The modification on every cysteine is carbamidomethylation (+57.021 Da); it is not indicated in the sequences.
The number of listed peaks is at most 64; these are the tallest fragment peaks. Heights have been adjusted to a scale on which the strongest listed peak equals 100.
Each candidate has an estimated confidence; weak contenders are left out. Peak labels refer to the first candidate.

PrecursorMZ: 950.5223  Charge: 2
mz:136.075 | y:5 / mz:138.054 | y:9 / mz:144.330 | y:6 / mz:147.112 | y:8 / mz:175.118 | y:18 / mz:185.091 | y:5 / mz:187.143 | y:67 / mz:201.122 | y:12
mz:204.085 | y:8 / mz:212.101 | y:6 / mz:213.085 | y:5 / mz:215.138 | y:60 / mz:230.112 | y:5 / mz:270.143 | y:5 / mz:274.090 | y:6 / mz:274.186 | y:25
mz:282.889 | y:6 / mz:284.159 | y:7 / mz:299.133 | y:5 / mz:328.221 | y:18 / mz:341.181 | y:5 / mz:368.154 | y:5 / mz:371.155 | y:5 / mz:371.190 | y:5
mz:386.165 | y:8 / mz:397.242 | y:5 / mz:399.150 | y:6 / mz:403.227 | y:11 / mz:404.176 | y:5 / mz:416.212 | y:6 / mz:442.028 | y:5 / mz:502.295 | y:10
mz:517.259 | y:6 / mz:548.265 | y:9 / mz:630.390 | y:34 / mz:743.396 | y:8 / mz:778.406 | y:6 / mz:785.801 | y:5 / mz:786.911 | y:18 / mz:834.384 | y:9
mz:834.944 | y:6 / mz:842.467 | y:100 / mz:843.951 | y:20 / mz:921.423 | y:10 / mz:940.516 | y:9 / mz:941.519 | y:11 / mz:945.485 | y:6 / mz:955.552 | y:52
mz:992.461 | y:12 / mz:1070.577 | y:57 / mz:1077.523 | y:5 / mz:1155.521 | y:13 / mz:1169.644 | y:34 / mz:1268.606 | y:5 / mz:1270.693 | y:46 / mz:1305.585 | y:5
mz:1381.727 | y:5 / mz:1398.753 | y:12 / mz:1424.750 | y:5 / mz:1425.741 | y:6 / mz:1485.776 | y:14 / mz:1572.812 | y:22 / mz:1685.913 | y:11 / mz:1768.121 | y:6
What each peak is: a2 187.14, y2-NH3 213.09, b2 215.14, y2 230.11, y3-H2O 299.13, b3 328.22, b4-H2O 397.24, y5 517.26, y14++ 743.40, y15-NH3++ 778.41, y15++ 786.91, y16-NH3++ 834.94, p-H2O++ 941.52, b12 1270.69, y14 1485.78, y15 1572.81, y16 1685.91
Shortlist:
#1 LTLSLFHGVSSQLSLSNP (0.45)
Precursor neutral mass: 1899.030 Da

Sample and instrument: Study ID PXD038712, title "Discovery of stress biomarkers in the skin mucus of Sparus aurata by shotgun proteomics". Species: Sparus aurata. Recorded for this sample: material: skin mucus; treatment: hypoxia. Proteolysis was carried out with trypsin. The spectra were recorded on Q Exactive.